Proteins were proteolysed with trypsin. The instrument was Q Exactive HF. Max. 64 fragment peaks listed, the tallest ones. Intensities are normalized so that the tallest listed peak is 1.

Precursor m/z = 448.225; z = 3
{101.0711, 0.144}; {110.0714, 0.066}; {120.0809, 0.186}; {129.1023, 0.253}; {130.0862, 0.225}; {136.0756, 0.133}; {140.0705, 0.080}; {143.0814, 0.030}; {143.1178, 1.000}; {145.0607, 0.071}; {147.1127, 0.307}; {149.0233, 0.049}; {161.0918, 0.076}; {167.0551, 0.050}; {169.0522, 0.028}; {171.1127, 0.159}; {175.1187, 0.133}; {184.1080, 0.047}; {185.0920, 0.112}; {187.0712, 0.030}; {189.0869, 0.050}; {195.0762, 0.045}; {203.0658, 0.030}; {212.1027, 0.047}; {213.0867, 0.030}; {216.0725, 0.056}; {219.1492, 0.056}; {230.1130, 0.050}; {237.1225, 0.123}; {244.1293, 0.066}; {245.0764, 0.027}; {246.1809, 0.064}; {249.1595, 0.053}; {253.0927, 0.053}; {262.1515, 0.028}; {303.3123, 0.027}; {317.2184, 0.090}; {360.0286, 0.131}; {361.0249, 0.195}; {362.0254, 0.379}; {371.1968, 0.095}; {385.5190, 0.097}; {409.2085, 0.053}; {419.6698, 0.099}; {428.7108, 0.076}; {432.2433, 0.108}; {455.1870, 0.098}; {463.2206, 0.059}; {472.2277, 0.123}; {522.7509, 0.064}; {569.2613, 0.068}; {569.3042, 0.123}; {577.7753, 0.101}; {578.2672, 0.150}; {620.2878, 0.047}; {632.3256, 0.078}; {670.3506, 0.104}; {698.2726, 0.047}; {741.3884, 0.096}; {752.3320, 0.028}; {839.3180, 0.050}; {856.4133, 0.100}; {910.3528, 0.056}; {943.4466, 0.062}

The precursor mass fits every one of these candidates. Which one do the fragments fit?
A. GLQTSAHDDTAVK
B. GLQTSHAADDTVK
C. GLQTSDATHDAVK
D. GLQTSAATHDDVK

C (GLQTSDATHDAVK).

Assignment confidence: 99%
Fragment assignments: Q immonium 101.07 | H immonium 110.07 | y1-H2O 129.10 | y1-NH3 130.09 | a2 143.12 | y1 147.11 | int(TS-CO) 161.09 | b2 171.11 | int(DA) 187.07 | int(TS) 189.09 | int(SD) 203.07 | int(QT-H2O) 212.10 | int(QT) 230.11 | y2 246.18 | int(HD) 253.09 | y3 317.22 | y7²⁺ 371.20 | y8²⁺ 428.71 | y4 432.24 | y9-H2O²⁺ 463.22 | y9²⁺ 472.23 | y10²⁺ 522.75 | y5 569.30 | y11-H2O²⁺ 577.78 | y11-NH3²⁺ 578.27 | y6 670.35 | y7 741.39 | y8 856.41 | y9 943.45